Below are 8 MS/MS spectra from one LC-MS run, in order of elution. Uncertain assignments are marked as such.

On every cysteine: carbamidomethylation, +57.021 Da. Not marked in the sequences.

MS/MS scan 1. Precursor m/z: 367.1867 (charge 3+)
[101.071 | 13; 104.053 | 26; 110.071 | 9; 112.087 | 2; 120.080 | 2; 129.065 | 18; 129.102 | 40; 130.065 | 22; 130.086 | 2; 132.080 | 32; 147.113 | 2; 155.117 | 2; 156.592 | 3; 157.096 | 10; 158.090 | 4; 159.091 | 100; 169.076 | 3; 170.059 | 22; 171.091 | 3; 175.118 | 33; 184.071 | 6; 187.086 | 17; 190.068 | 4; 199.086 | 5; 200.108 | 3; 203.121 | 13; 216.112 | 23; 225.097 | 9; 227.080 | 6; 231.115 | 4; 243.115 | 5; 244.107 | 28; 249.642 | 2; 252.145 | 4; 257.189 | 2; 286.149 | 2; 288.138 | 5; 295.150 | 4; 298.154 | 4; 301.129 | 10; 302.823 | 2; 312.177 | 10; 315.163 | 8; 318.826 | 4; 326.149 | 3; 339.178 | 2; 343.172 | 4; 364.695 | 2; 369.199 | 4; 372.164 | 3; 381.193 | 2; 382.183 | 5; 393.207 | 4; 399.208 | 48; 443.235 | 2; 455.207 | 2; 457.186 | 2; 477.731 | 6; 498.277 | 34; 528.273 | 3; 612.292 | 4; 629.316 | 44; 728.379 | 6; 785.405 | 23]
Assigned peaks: 159.091 -> immonium W, 399.208 -> y3, 629.316 -> y5, 129.102 -> int(GV-CO), 498.277 -> y4, 175.118 -> y1, 244.107 -> int(GW), 104.053 -> immonium M, 785.405 -> y7, 216.112 -> int(GW-CO), 129.065 -> b2, 101.071 -> a2, 203.121 -> int(VM-CO), 157.096 -> int(GV), 301.129 -> int(GWG), 312.177 -> y2, 110.071 -> immonium H, 225.097 -> int(SH), 315.163 -> y5^2+, 728.379 -> y6, 477.731 -> y8-NH3^2+, 382.183 -> y3-NH3, 288.138 -> int(GVM), 393.207 -> y7^2+, 158.090 -> y1-NH3, 295.150 -> y2-NH3, 343.172 -> int(WGV), 231.115 -> int(VM), 612.292 -> y5-NH3, 372.164 -> b4, 200.108 -> y3^2+, 156.592 -> y2^2+, 112.087 -> immonium R-NH3, 249.642 -> y4^2+, 364.695 -> y6^2+, 455.207 -> int(MVSH)
Match: AGWGVMVSHR, secure
Calculated monoisotopic mass: 1098.5393 Da | Intensity explained: 77% | Observed mass: 1098.538 Da | Order not fixed by the main ion series: A1-G2

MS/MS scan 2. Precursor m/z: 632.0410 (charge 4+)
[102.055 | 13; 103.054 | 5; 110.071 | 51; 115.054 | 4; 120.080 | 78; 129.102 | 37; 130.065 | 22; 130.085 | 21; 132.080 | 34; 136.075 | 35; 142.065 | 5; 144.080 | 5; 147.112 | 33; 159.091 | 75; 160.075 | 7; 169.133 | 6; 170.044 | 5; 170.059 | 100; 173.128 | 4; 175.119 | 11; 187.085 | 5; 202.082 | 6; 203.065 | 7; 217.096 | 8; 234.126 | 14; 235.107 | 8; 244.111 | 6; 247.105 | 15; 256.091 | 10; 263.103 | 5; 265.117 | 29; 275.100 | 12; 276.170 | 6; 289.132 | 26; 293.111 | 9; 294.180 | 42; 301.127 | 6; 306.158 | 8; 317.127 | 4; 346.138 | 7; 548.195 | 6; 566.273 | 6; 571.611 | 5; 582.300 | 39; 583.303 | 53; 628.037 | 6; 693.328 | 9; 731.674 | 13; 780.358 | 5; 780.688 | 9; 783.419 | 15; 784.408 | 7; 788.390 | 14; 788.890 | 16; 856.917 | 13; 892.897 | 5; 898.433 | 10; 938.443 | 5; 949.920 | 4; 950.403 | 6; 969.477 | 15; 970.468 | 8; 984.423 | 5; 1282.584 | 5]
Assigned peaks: 120.080 -> immonium F, 159.091 -> immonium W, 110.071 -> immonium H, 294.180 -> y2, 129.102 -> y1-H2O, 136.075 -> immonium Y, 147.112 -> y1, 130.085 -> y1-NH3, 788.890 -> y13^2+ 13C, 788.390 -> y13^2+, 856.917 -> y14^2+, 102.055 -> immonium E, 780.688 -> y19^3+ 13C, 276.170 -> y2-H2O, 938.443 -> y15^2+, 780.358 -> y19^3+, 571.611 -> y14^3+
Match: WFDSNYHYVRPTFSNSTEFK, probable
Calculated monoisotopic mass: 2524.1448 Da | Intensity explained: 43% | From protein: 5-methyltetrahydropteroyltriglutamate--homocysteine S-methyltransferase (DASC09_046730, A0AAV5QT74) | Observed mass: 2524.135 Da | Order not fixed by the main ion series: F2-N5, Y8-E18

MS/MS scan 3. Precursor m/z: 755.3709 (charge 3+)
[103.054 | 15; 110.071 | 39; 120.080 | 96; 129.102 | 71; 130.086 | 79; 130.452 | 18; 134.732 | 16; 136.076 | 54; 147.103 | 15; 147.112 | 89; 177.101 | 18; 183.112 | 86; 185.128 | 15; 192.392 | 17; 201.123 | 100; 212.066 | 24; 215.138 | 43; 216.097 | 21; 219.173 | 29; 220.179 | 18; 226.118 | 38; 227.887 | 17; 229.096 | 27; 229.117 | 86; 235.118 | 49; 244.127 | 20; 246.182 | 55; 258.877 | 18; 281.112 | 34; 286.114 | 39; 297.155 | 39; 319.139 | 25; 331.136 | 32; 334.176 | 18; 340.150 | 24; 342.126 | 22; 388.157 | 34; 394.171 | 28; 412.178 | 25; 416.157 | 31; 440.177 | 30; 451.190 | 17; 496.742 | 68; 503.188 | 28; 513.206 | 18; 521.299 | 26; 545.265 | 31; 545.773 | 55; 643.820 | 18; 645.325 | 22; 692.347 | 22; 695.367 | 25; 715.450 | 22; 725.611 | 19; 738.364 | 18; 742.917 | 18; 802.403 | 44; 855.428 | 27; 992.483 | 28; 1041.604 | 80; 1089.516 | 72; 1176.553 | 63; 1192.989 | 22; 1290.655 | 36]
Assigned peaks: 201.123 -> a2, 120.080 -> immonium F, 147.112 -> y1, 229.117 -> b2, 130.086 -> y1-NH3, 1089.516 -> y9, 129.102 -> y1-H2O, 496.742 -> y8^2+, 1176.553 -> y10, 246.182 -> y2, 136.076 -> immonium Y, 802.403 -> y15^2+, 110.071 -> immonium H, 286.114 -> int(GGNG), 226.118 -> int(GSV-H2O), 545.265 -> y9^2+, 440.177 -> b5-NH3, 992.483 -> y8, 503.188 -> int(HYDS), 855.428 -> y7, 319.139 -> int(NGF), 692.347 -> y6, 645.325 -> y11^2+, 216.097 -> int(AGS), 244.127 -> int(GSV), 738.364 -> y13^2+, 513.206 -> int(PHYD)
Match: LDGGNGFAGSVISPHYDSMLVK, probable
Calculated monoisotopic mass: 2263.0943 Da | Intensity explained: 55% | From protein: Pyruvate carboxylase (DASC09_051060, A0AAV5QSU1) | Observed mass: 2263.091 Da | Order not fixed by the main ion series: L1-D2, G3-F7, A8-G9, S10-V11, D17-L20

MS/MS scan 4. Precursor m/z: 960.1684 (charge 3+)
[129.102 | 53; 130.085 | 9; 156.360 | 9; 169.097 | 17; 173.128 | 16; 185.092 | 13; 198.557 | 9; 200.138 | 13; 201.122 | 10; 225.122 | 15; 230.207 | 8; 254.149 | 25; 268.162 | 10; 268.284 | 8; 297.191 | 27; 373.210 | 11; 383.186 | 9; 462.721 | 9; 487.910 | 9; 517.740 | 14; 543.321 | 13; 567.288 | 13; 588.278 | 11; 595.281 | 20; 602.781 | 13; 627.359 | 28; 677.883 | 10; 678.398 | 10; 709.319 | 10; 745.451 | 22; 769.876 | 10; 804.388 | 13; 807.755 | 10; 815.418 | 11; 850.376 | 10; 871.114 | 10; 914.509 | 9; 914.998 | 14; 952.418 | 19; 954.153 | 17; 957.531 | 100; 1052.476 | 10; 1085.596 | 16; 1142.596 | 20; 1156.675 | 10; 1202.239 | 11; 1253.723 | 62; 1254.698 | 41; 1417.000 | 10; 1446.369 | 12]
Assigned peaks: 957.531 -> y9, 1253.723 -> y12, 627.359 -> y12^2+, 297.191 -> int(PAK), 254.149 -> b3-H2O, 745.451 -> y7, 595.281 -> b6, 1142.596 -> y22^2+, 952.418 -> b9, 169.097 -> int(PA), 954.153 -> prec-H2O^3+, 173.128 -> int(VT-CO), 1085.596 -> y21^2+, 517.740 -> b10-NH3^2+, 804.388 -> b16-H2O^2+, 200.138 -> int(AK), 567.288 -> a6, 543.321 -> y10^2+, 201.122 -> int(VT), 677.883 -> y13^2+, 709.319 -> b7, 1156.675 -> y11, 383.186 -> b4-H2O, 914.509 -> y18^2+
Match: GTLEGHNGWVTSLATTPAKPDLLLSGSR, probable
Calculated monoisotopic mass: 2877.4985 Da | Intensity explained: 60% | From protein: Small ribosomal subunit protein RACK1 (DASC09_035280, A0AAV5QN41) | Observed mass: 2877.483 Da | Order not fixed by the main ion series: G1-H6, G8-W9, T11-T15, P20-D21, L22-R28

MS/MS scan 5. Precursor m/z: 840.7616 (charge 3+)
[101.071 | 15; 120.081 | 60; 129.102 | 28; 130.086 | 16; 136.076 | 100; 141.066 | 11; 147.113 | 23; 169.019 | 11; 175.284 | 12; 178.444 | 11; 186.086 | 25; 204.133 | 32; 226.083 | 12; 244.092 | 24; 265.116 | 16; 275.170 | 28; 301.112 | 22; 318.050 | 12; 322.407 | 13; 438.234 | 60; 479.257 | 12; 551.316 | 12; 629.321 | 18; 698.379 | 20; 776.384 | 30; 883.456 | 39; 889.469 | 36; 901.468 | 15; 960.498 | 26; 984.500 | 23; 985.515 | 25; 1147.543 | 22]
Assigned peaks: 136.076 -> immonium Y, 438.234 -> y4, 120.081 -> immonium F, 883.456 -> y8, 889.469 -> b7, 204.133 -> y2, 776.384 -> b6, 275.170 -> y3, 129.102 -> y1-H2O, 960.498 -> b8, 186.086 -> int(AN), 244.092 -> int(NE), 984.500 -> y9, 147.113 -> y1, 301.112 -> int(NEG), 698.379 -> y6, 629.321 -> b5, 130.086 -> y1-NH3, 265.116 -> int(YT), 101.071 -> immonium Q, 551.316 -> y5, 226.083 -> int(NE-H2O)
Match: LREETFIANEGIYTGQFIYAGK, secure
Calculated monoisotopic mass: 2519.2696 Da | Intensity explained: 82% | From protein: Ribosomal 60S subunit protein L2B (DASC09_063810, A0AAV5QVW7) | Observed mass: 2519.263 Da | Order not fixed by the main ion series: L1-T5, N9-Y13, G15-Q16

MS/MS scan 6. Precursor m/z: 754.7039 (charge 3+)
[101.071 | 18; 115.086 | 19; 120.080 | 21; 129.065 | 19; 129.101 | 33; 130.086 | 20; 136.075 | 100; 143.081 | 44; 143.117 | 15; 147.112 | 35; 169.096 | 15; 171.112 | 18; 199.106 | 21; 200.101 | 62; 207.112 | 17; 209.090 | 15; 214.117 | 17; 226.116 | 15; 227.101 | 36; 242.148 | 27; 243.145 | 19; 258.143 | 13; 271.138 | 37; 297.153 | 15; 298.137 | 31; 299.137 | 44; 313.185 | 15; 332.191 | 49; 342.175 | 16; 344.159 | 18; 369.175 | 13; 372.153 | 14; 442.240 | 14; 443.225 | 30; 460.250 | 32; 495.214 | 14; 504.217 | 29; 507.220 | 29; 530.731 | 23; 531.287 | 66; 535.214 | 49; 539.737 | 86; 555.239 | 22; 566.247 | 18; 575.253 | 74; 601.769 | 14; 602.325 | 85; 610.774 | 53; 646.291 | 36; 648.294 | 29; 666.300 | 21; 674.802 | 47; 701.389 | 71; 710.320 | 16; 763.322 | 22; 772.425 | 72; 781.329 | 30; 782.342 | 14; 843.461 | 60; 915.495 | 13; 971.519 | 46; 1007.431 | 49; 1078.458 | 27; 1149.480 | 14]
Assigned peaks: 136.075 -> immonium Y, 602.325 -> y6, 772.425 -> y8, 701.389 -> y7, 531.287 -> y5, 200.101 -> int(AQ), 843.461 -> y9, 535.214 -> b4-H2O, 332.191 -> y3, 1007.431 -> b8, 971.519 -> y11, 143.081 -> int(AA), 271.138 -> int(AAQ), 227.101 -> b2, 147.112 -> y1, 129.101 -> y1-H2O, 460.250 -> y4, 298.137 -> int(PEA), 781.329 -> b6, 443.225 -> y4-NH3, 648.294 -> b5-H2O, 242.148 -> int(AAV), 1078.458 -> b9, 555.239 -> int(YYLD), 763.322 -> b6-H2O, 666.300 -> b5, 199.106 -> a2, 130.086 -> y1-NH3, 115.086 -> int(AA-CO), 129.065 -> int(AG), 101.071 -> immonium Q, 171.112 -> int(AV), 214.117 -> int(AAA), 313.185 -> int(AAAV), 209.090 -> b2-H2O, 143.117 -> int(AV-CO), 442.240 -> y4-H2O, 372.153 -> b3-H2O, 258.143 -> y2-NH3, 369.175 -> int(PEAA)
Match: EPYYLDPEAAAAGAAAVAAQGQK, secure
Calculated monoisotopic mass: 2261.0964 Da | Intensity explained: 68% | From protein: phosphoglycerate mutase (2,3-diphosphoglycerate-dependent) (DASC09_027150, A0AAV5QM16) | Observed mass: 2261.090 Da | Order not fixed by the main ion series: E1-P2, Y3-L5, P7-E8, G13-A14, G21-Q22

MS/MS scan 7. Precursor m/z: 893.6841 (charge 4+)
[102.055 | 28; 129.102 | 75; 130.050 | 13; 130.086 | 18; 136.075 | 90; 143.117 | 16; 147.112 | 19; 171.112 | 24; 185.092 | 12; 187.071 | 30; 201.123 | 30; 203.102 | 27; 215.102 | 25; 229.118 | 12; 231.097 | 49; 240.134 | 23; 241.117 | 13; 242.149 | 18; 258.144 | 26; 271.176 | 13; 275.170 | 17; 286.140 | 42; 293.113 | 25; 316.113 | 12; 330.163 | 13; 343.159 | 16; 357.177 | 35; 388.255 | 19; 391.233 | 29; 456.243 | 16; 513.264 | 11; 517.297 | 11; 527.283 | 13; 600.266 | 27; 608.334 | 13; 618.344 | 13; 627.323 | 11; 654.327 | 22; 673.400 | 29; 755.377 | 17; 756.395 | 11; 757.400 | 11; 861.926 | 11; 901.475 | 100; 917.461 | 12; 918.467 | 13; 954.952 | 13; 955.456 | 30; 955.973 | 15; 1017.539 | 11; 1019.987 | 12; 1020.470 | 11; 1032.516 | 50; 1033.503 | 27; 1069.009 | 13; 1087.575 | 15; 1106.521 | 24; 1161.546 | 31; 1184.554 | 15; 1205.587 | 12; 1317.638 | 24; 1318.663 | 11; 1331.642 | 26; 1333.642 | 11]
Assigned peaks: 136.075 -> immonium Y, 129.102 -> y1-H2O, 391.233 -> y3, 673.400 -> y6, 102.055 -> immonium E, 258.144 -> int(GVT), 1106.521 -> b10, 1317.638 -> y24-H2O^2+, 240.134 -> int(GVT-H2O), 147.112 -> y1, 130.086 -> y1-NH3, 1087.575 -> y10, 1069.009 -> y19^2+, 954.952 -> y17^2+, 918.467 -> y8 13C, 330.163 -> int(VTE), 1205.587 -> b11, 316.113 -> int(EGE), 917.461 -> y8, 861.926 -> y15^2+, 757.400 -> b7
Match: KLGLDETYEGVTEVEGEYELTEAVEDGPKPFK, probable
Calculated monoisotopic mass: 3570.7141 Da | Intensity explained: 35% | From protein: Ribosomal 60S subunit protein L5 (DASC09_039650, A0AAV5QNY9) | Observed mass: 3570.707 Da | Order not fixed by the main ion series: K1-T7, Y8-G10, T12-E13, V14-E15, G16-E17, Y18-E22, A23-V24, E25-D26, G27-K29, P30-F31

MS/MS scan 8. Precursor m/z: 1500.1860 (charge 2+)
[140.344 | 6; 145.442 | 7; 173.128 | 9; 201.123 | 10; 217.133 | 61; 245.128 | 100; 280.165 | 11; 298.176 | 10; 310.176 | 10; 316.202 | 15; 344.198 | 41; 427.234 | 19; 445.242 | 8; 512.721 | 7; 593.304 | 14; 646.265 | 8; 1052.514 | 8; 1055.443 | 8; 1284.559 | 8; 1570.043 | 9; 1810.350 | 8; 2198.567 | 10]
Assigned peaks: 344.198 -> int(VPF), 427.234 -> b4-H2O, 593.304 -> y4, 280.165 -> b3-H2O, 310.176 -> y2, 298.176 -> b3, 201.123 -> b2, 173.128 -> a2, 445.242 -> b4, 1055.443 -> y8
Match: TVPFVPISGWNGDNM[+15.9949]IEASTNCPWYK, uncertain
Observed mass: 2998.357 Da

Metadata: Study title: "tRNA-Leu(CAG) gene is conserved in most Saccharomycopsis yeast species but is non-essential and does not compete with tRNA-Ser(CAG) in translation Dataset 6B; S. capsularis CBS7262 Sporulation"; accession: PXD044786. Sample: Saccharomycopsis capsularis. Digestion of the proteins employed trypsin. Precursors were fragmented using HCD; instrument: Q Exactive.